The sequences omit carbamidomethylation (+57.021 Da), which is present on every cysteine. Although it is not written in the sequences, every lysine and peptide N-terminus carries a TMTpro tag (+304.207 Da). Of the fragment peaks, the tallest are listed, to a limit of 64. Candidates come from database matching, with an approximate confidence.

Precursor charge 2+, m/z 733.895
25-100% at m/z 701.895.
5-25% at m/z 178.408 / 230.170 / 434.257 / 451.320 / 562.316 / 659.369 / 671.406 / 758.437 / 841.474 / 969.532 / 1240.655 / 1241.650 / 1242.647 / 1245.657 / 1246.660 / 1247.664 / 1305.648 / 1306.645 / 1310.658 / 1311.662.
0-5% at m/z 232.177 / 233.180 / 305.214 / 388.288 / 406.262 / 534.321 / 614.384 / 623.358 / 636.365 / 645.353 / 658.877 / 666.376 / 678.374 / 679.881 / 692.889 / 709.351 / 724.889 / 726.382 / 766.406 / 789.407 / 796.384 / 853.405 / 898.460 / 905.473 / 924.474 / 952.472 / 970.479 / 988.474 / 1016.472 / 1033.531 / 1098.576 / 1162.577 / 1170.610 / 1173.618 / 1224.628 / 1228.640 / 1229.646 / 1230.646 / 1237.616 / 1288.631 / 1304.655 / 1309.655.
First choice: EQM[Oxidation]SGYK [almost certain, 99%]
Elemental formula: C51[13C]14H105N11[15N]4O20S
Backbone bonds with an ion: 6 of 6
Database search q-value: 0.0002
Order not shown by the fragments: none
Fragment matches: 305.214: intact tag, 406.262: a1, 434.257: b1, 451.320: y1, 534.321: a2, 562.316: b2, 614.384: y2, 645.353: b3-CH4SO, 671.406: y3, 701.895: precursor-CH4SO++, 709.351: b3, 724.889: precursor-H2O++, 758.437: y4, 789.407: b5-CH4SO, 796.384: b4, 841.474: y5-CH4SO, 853.405: b5, 905.473: y5, 952.472: b6-CH4SO, 969.532: y6-CH4SO, 988.474: a6, 1016.472: b6, 1033.531: y6

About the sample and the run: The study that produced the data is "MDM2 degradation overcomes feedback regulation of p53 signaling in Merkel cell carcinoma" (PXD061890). The material is from Homo sapiens. The proteins had been digested by trypsin. These are HCD spectra acquired on Orbitrap Fusion Lumos.